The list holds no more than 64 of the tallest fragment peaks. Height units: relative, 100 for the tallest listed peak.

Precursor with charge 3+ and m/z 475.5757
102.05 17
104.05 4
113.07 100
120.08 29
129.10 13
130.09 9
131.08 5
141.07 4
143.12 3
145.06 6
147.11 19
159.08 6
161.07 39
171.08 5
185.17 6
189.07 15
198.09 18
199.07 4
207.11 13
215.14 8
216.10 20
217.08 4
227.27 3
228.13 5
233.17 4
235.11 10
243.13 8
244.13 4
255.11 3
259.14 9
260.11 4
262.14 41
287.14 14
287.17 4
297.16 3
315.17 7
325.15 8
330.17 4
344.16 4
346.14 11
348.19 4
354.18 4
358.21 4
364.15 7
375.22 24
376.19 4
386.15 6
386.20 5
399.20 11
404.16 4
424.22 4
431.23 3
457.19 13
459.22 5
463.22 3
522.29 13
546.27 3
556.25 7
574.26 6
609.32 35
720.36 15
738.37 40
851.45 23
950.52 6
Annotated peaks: y2 262.14, y6 738.37, a2 161.07, y5 609.32, immonium F 120.08, y3 375.22, y7 851.45, internal-ASG 216.10, y1 147.11, internal-ASG-H2O 198.09, immonium E 102.05, b2 189.07, y6-H2O 720.36, internal-ASGA 287.14, b6-H2O 457.19, y4 522.29, y1-H2O 129.10, internal-SF-CO 207.11, internal-ESF-H2O 346.14, internal-SF 235.11, y1-NH3 130.09, internal-IE-CO 215.14, internal-IE 243.13, internal-ESF 364.15, b7-H2O 556.25, internal-SGAV 315.17, internal-SG 145.06, y8 950.52, internal-AS 159.08, b7 574.26, b5-H2O 386.15, internal-AS-CO 131.08, internal-GAV 228.13, internal-AS-H2O 141.07, internal-FLD 376.19, internal-IES 330.17, b5 404.16, internal-SFL 348.19, immonium M 104.05, internal-ES-H2O 199.07, y2-H2O 244.13, internal-ES 217.08, b3 260.11, internal-SFLD 463.22, a7 546.27
Plausible peptides:
1. GMASGAVIESFLDK | 0.99
Modifications: none
Elemental formula: C62H101N15O21S
Error: +2.5 ppm
Share of listed intensity explained: 75%
Cleavages seen: 11 of 13
Observed mass: 1423.705 Da

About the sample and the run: Digestion was done with trypsin. The experiment used HCD for fragmentation.